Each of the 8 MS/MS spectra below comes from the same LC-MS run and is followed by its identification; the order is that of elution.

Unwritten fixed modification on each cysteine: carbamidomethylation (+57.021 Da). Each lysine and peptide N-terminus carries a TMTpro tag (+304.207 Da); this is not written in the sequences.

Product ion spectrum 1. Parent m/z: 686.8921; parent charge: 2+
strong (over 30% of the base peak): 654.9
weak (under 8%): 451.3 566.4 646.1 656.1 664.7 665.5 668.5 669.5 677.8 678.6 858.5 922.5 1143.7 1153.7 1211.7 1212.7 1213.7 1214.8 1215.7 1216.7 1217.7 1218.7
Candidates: {"GAQM[+15.9949]VDK": "high, 90%"}
Matched peaks:
* 451.3 = y_1
* 566.4 = y_2
* 665.5 = y_3
* 677.8 = prec-18(2+)

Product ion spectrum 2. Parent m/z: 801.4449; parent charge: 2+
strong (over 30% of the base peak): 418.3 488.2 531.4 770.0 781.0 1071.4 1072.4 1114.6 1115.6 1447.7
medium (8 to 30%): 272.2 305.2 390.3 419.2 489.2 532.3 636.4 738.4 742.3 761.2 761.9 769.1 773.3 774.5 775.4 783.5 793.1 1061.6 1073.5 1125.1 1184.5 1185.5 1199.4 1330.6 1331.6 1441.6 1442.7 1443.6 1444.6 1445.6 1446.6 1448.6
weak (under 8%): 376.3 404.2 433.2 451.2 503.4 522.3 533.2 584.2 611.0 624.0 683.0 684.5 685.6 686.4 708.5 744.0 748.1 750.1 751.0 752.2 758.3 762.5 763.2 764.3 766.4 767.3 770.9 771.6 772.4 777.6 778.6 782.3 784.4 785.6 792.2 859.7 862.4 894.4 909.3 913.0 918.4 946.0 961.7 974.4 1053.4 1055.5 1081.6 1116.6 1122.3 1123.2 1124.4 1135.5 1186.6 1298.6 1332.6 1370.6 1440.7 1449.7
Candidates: {"LIPGSNLDSEPR": "very high, 99%"}
Matched peaks:
* 272.2 = y_2
* 390.3 = a_1
* 418.3 = b_1
* 419.2 = b_1 13C
* 488.2 = y_4
* 489.2 = y_4 13C
* 503.4 = a_2
* 531.4 = b_2
* 532.3 = b_2 13C
* 772.4 = b_5
* 974.4 = y_9
* 1053.4 = y_10-18
* 1071.4 = y_10
* 1072.4 = y_10 13C
* 1114.6 = b_8
* 1184.5 = y_11
* 1330.6 = b_10

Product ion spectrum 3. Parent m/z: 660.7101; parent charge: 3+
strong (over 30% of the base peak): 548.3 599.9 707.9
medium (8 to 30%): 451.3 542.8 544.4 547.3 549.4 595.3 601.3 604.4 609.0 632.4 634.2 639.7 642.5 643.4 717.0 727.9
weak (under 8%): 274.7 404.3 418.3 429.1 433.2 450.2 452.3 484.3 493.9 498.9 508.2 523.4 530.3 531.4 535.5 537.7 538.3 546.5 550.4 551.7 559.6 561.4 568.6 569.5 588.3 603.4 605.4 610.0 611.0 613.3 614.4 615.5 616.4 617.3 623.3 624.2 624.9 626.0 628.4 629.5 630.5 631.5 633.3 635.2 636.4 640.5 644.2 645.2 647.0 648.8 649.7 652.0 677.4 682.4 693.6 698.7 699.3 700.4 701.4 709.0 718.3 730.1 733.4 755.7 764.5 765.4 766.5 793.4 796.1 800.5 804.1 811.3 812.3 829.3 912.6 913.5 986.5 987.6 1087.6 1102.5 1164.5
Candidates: {"VSIPVDATESEPK": "very high, 99%"}
Matched peaks:
* 404.3 = b_1
* 451.3 = y_1
* 452.3 = y_1 13C
* 544.4 = b_8(2+)
* 548.3 = y_2
* 549.4 = y_2 13C
* 599.9 = b_9-18(2+)
* 604.4 = b_3
* 605.4 = b_3 13C
* 609.0 = b_9(2+)
* 643.4 = b_10-18(2+)
* 677.4 = y_3
* 701.4 = b_4
* 707.9 = b_11-18(2+)
* 717.0 = b_11(2+)
* 764.5 = y_4
* 800.5 = b_5
* 986.5 = b_7
* 987.6 = b_7 13C
* 1087.6 = b_8

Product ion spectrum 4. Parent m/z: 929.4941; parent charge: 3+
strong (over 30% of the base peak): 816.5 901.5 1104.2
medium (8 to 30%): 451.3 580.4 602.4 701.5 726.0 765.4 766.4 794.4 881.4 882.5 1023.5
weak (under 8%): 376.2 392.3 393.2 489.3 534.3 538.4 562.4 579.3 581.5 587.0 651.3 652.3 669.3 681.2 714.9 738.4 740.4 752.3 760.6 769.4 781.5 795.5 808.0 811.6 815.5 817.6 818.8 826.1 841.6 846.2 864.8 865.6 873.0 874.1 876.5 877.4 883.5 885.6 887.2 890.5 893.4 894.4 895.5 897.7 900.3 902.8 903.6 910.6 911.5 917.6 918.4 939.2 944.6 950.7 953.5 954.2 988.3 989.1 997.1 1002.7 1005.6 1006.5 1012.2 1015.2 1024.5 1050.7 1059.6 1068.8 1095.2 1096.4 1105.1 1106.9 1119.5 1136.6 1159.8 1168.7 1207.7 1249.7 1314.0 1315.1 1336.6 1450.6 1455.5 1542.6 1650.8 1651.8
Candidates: {"TQFLSPTQNESLLEENAEK": "very high, 99%"}
Matched peaks:
* 451.3 = y_1
* 562.4 = y_2-18
* 580.4 = y_2
* 581.5 = y_2 13C
* 651.3 = y_3
* 726.0 = b_10(2+)
* 765.4 = y_4
* 766.4 = a_4
* 769.4 = b_11(2+)
* 794.4 = b_4
* 795.5 = b_4 13C
* 826.1 = b_12(2+)
* 876.5 = y_5-18
* 877.4 = y_5-17
* 881.4 = b_5
* 894.4 = y_5
* 895.5 = y_5 13C
* 953.5 = y_14(2+)
* 997.1 = y_15(2+)
* 1006.5 = y_6-17
* 1023.5 = y_6
* 1024.5 = y_6 13C
* 1104.2 = b_17(2+)
* 1136.6 = y_7
* 1168.7 = b_18(2+)
* 1207.7 = b_8
* 1336.6 = y_9
* 1650.8 = b_12
* 1651.8 = b_12 13C

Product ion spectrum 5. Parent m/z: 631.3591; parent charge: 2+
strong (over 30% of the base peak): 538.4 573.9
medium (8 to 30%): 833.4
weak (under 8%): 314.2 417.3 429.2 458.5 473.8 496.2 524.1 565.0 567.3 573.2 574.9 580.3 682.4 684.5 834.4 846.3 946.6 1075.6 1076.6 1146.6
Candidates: {"FQPGVLEAP": "high, 90%"}
Matched peaks:
* 567.3 = y_6-18
* 580.3 = b_2
* 682.4 = y_7
* 833.4 = b_5
* 834.4 = b_5 13C
* 946.6 = b_6
* 1075.6 = b_7
* 1076.6 = b_7 13C
* 1146.6 = b_8

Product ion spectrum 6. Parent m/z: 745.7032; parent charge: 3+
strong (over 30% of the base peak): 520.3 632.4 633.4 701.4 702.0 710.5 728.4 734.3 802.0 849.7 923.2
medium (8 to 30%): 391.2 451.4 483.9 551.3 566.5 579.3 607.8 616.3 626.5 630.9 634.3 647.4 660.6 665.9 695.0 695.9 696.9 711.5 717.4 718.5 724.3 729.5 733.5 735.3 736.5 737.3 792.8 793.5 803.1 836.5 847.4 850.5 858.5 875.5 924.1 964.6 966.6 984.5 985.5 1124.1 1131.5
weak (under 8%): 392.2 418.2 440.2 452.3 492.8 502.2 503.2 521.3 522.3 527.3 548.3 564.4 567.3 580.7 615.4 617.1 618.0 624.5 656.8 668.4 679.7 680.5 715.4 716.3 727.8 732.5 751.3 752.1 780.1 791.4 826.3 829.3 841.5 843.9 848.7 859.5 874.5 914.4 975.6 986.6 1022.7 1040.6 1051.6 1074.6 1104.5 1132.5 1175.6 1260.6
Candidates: {"FVCDSAFEQITLESER": "very high, 99%"}
Matched peaks:
* 391.2 = y_3
* 392.2 = y_3 13C
* 502.2 = y_4-18
* 520.3 = y_4
* 521.3 = y_4 13C
* 551.3 = b_2
* 615.4 = y_5-18
* 616.3 = y_5-17
* 617.1 = y_5-17 13C
* 626.5 = y_10(2+)
* 630.9 = b_8(2+)
* 633.4 = y_5
* 634.3 = y_5 13C
* 695.0 = b_9(2+)
* 716.3 = y_6-18
* 717.4 = y_6-17
* 734.3 = y_6
* 735.3 = y_6 13C
* 802.0 = b_11(2+)
* 847.4 = y_7
* 849.7 = b_12-18(2+)
* 858.5 = b_12(2+)
* 923.2 = b_13(2+)
* 966.6 = b_14(2+)
* 975.6 = y_8
* 984.5 = b_6
* 985.5 = b_6 13C
* 1104.5 = y_9
* 1131.5 = b_7
* 1132.5 = b_7 13C
* 1260.6 = b_8

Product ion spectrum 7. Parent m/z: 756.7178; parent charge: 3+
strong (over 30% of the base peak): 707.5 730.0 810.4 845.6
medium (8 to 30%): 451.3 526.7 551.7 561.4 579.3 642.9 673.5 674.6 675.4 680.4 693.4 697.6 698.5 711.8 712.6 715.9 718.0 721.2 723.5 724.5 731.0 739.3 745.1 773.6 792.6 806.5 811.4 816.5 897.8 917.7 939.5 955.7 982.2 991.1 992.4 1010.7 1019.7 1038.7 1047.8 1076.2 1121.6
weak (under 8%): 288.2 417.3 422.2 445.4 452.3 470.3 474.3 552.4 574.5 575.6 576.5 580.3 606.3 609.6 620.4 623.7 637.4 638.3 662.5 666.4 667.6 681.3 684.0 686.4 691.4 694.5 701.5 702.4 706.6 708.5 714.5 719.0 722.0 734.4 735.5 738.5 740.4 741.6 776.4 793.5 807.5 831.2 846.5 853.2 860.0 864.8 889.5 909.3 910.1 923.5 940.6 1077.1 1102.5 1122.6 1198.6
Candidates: {"QYTIEYDQISGSGYQLV": "high, 90%"}
Matched peaks:
* 561.4 = y_5-18
* 579.3 = y_5
* 666.4 = y_6
* 673.5 = b_8(2+)
* 680.4 = b_3-17
* 681.3 = b_3-17 13C
* 723.5 = y_7
* 724.5 = y_7 13C
* 730.0 = b_9(2+)
* 773.6 = b_10(2+)
* 810.4 = y_8 or b_4
* 845.6 = b_12(2+)
* 923.5 = y_9
* 939.5 = b_5
* 940.6 = b_5 13C
* 955.7 = b_14(2+)
* 1010.7 = b_15-18(2+)
* 1019.7 = b_15(2+)
* 1076.2 = b_16(2+)
* 1102.5 = b_6

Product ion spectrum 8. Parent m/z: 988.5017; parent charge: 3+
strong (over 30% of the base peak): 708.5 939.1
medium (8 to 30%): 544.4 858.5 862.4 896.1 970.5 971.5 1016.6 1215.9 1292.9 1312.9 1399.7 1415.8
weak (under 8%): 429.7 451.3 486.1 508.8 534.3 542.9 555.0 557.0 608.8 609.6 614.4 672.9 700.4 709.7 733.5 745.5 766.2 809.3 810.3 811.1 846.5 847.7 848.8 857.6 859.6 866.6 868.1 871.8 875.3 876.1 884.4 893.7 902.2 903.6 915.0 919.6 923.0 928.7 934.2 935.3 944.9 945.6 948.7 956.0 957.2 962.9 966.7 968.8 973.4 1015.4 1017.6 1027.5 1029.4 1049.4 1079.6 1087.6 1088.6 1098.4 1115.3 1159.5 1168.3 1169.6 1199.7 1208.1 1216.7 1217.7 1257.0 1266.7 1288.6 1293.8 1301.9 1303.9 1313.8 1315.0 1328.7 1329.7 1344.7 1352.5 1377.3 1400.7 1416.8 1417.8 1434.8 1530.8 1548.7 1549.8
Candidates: {"ELADLGLAEQAPCICLEEITATEI": "high, 90%"}
Matched peaks:
* 534.3 = y_5
* 544.4 = b_8(2+)
* 708.5 = b_11(2+)
* 733.5 = b_4
* 846.5 = b_5
* 903.6 = b_6
* 939.1 = y_16(2+)
* 1016.6 = b_7
* 1017.6 = b_7 13C
* 1087.6 = b_8
* 1088.6 = b_8 13C
* 1215.9 = b_19(2+)
* 1292.9 = b_21-18(2+)
* 1344.7 = b_10
* 1415.8 = b_11
* 1548.7 = y_13
* 1549.8 = y_13 13C

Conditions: Origin (species): Homo sapiens. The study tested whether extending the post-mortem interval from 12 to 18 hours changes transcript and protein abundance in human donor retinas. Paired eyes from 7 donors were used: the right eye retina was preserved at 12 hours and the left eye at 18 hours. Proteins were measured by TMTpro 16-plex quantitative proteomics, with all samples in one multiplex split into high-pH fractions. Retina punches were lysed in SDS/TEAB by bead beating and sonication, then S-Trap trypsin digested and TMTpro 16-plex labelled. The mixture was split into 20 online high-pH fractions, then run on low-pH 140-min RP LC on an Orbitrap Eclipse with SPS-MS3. Experimental condition: material: retina (macular punch inferior to fovea); mixed in multiplex: post-mortem interval 12 h and 18 h, 7 donors; fraction: high pH fraction 22% acetonitrile. Enzymatic digestion was performed using trypsin. Mass spectrometer: Orbitrap Eclipse. Fragmentation method: CID. Fragments were measured at unit resolution, so match them within 0.5 m/z.